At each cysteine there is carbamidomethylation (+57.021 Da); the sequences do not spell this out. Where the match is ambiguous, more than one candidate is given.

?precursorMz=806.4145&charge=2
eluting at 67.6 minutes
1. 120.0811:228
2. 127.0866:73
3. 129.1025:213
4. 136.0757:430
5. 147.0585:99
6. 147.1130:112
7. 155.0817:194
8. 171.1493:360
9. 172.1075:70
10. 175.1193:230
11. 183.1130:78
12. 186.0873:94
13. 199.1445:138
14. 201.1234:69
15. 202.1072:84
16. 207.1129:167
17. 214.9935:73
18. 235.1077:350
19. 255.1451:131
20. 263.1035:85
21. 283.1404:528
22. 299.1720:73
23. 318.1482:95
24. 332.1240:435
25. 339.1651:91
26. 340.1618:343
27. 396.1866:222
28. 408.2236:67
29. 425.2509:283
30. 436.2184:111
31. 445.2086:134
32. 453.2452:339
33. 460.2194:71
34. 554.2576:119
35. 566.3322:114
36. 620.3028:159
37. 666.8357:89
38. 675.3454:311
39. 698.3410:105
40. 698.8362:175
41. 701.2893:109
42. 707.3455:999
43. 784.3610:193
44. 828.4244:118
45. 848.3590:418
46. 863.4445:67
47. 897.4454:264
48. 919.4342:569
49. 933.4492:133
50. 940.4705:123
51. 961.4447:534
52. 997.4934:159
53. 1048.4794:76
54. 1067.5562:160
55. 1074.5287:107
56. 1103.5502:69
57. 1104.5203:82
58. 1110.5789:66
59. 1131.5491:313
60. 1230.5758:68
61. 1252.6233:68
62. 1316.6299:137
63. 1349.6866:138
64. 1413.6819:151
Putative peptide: VVPGQGIIFM(ox)SYER
Estimated probability: 0.99
PTMs: oxidation on M10; Monoisotopic mass: 1610.8127 Da; Precursor mass error: +1.1 ppm; Matched intensity: 57%; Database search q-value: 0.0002; Protein's organism: Ectocarpus siliculosus; Neutral mass: 1610.814 Da
Annotated peaks: 120.0811: immonium F, 136.0757: immonium Y, 171.1493: a2, 175.1193: y1, 199.1445: b2, 283.1404: internal PGQ, 299.1720: internal QGI, 340.1618: internal PGQG, 453.2452: internal PGQGI, 554.2576: y4, 566.3322: internal PGQGII, 675.3454: y12-64(2+), 698.3410: y12-18(2+), 698.8362: y12-17(2+), 701.2893: y5, 707.3455: y12(2+), 784.3610: y6-64, 848.3590: y6, 897.4454: y7-64, 961.4447: y7, 1067.5562: y9-64, 1074.5287: y8, 1131.5491: y9, 1316.6299: y11, 1349.6866: y12-64, 1413.6819: y12

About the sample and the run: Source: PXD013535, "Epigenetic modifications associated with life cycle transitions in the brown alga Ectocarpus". The biological source of the sample is Ectocarpus siliculosus. Experimental condition: strain: Ec32; material: histones from isolated nuclei; extract: acid-extracted histones, SDS-PAGE gel band, protease digest. Enzymatic digestion was performed using trypsin. Peptides were fragmented with HCD and the spectra were recorded on Q Exactive HF-X.